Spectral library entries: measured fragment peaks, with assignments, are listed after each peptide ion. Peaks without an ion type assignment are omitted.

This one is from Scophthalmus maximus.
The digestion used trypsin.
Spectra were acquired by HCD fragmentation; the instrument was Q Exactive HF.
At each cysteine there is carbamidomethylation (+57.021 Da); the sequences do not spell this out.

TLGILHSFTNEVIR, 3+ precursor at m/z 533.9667
110.071 <26%> immonium H
120.081 <4%> immonium F
143.118 <14%> int(LG-28)
171.113 <5%> int(LG)
175.119 <7%> y1
187.144 <100%> a2
215.139 <15%> b2
223.155 <9%> int(LH-28)
225.100 <3%> int(HS)
251.150 <24%> int(LH)
288.204 <4%> y2
364.234 <5%> int(ILH)
387.272 <3%> y3
421.259 <8%> int(GILH)
516.317 <2%> y4
542.778 <9%> y9-18^2
551.786 <28%> y9^2
599.331 <5%> y10-18^2
599.818 <6%> y10-17^2
608.323 <7%> y10^2
630.362 <4%> y5
684.375 <11%> y12-18^2
693.380 <45%> y12^2
731.404 <7%> y6
749.920 <5%> y13^2
878.477 <12%> y7
965.504 <36%> y8
1102.569 <13%> y9
1215.640 <3%> y10
Confidence: 0.99

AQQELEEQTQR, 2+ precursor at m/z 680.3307
172.107 <6%> a2
175.118 <18%> y1
183.076 <39%> b2-17
200.103 <73%> b2
240.098 <12%> int(QE-18)
257.124 <6%> int(QQ)
258.109 <22%> int(QE)
303.176 <9%> y2
311.134 <9%> b3-17
328.161 <22%> b3
371.193 <8%> int(QEL)
404.225 <19%> y3
440.178 <7%> b4-17
457.203 <16%> b4
532.284 <25%> y4
570.283 <6%> b5
571.776 <40%> y9-18^2
635.804 <13%> y10-18^2
644.299 <6%> y5-17
661.325 <58%> y5
772.360 <8%> y6-18
790.369 <85%> y6
903.454 <81%> y7
1032.497 <73%> y8
1142.542 <14%> y9-18
1143.531 <32%> y9-17
1160.554 <100%> y9
Confidence: 0.99

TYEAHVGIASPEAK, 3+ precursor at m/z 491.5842
110.071 <21%> immonium H
129.102 <28%> y1-18
130.086 <14%> y1-17
136.076 <31%> immonium Y
147.113 <34%> y1
218.150 <40%> y2
237.123 <100%> a2
265.118 <12%> b2
338.144 <21%> int(EAH)
437.215 <9%> int(EAHV)
444.246 <25%> y4
504.777 <18%> y10^2
531.278 <15%> y5
540.296 <9%> y11^2
595.813 <15%> y12-18^2
604.816 <27%> y12^2
686.348 <20%> y13^2
772.420 <52%> y8
871.487 <25%> y9
Confidence: 0.99

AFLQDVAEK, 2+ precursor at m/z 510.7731
120.081 <100%> immonium F
129.102 <30%> y1-18
130.086 <15%> y1-17
147.113 <45%> y1
191.118 <77%> a2
219.113 <43%> b2
233.165 <11%> int(FL-28)
242.151 <5%> int(LQ)
258.145 <4%> y2-18
261.160 <4%> int(FL)
276.156 <5%> y2
347.189 <8%> y3
357.175 <4%> int(LQD)
393.209 <5%> y7-17^2
401.719 <8%> y7^2
446.259 <10%> y4
475.256 <5%> y8^2
561.288 <23%> y5
671.337 <5%> y6-18
672.320 <16%> y6-17
689.347 <40%> y6
802.431 <62%> y7
Confidence: 0.99

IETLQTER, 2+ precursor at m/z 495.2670
175.119 <7%> y1
215.139 <45%> a2
225.124 <3%> b2-18
231.097 <2%> int(ET)
243.134 <36%> b2
304.160 <2%> y2
323.679 <2%> y5^2
326.172 <4%> b3-18
344.182 <6%> b3
405.210 <10%> y3
516.244 <4%> y4-17
533.268 <26%> y4
646.351 <23%> y5
729.395 <3%> y6-18
747.399 <100%> y6
858.432 <14%> y7-18
859.422 <5%> y7-17
876.441 <43%> y7
Confidence: 0.99

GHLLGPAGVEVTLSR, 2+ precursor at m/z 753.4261
110.071 <8%> immonium H
167.093 <8%> a2
175.119 <8%> y1
195.088 <91%> b2
201.122 <3%> int(VT)
251.150 <3%> int(HL)
280.176 <4%> a3
290.162 <6%> b3-18
308.172 <100%> b3
393.263 <6%> a4
421.257 <23%> b4
450.280 <5%> a5
478.278 <25%> b5
543.296 <3%> y11^2
646.362 <3%> b7
704.393 <6%> y6
724.914 <4%> y14^2
860.488 <10%> y8
931.508 <4%> b10
1028.575 <55%> y10
1068.571 <3%> y11-17
1085.596 <100%> y11
1198.681 <65%> y12
1311.764 <29%> y13
Confidence: 0.99